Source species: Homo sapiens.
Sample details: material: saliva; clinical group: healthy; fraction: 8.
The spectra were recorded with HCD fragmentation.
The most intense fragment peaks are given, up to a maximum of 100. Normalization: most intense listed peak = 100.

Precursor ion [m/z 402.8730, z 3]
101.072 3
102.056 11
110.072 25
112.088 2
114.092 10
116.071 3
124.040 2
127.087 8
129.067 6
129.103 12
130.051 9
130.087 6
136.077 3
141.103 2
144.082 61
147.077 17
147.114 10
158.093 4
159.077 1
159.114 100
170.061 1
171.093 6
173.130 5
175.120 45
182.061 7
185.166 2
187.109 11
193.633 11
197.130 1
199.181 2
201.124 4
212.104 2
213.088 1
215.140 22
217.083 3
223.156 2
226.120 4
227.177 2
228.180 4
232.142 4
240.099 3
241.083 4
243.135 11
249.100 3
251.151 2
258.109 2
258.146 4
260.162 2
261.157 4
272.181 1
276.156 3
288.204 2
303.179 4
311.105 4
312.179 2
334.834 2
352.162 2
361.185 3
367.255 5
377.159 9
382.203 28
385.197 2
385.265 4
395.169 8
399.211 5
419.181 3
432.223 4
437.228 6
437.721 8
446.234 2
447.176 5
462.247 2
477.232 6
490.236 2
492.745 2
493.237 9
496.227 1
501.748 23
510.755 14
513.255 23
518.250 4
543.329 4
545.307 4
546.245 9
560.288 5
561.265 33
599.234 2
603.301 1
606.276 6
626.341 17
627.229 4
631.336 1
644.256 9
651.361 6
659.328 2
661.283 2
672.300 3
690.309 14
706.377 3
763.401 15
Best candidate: SVEQHINSHR (confidence 99%)
Elemental formula: C49H79N19O17; Theoretical neutral mass: 1205.5901 Da; Precursor mass error: +5.8 ppm; Share of listed intensity explained: 47%; Order not fixed by the main ion series: none
Labelled peaks: imm. Q 101.07, imm. E 102.06, imm. H 110.07, imm. R-NH3 112.09, y1-NH3 158.09, a2 159.11, y1 175.12, b2 187.11, internal HI-CO 223.16, internal EQ-H2O 240.10, internal HI 251.15, internal EQ 258.11, y2 312.18, internal EQH-H2O 377.16, y6²⁺ 382.20, internal EQH 395.17, y3 399.21, y7-H2O²⁺ 437.23, y7-NH3²⁺ 437.72, y7²⁺ 446.23, y4-NH3 496.23, y8-H2O²⁺ 501.75, y8²⁺ 510.76, y4 513.26, y9²⁺ 560.29, y5 626.34, y6 763.40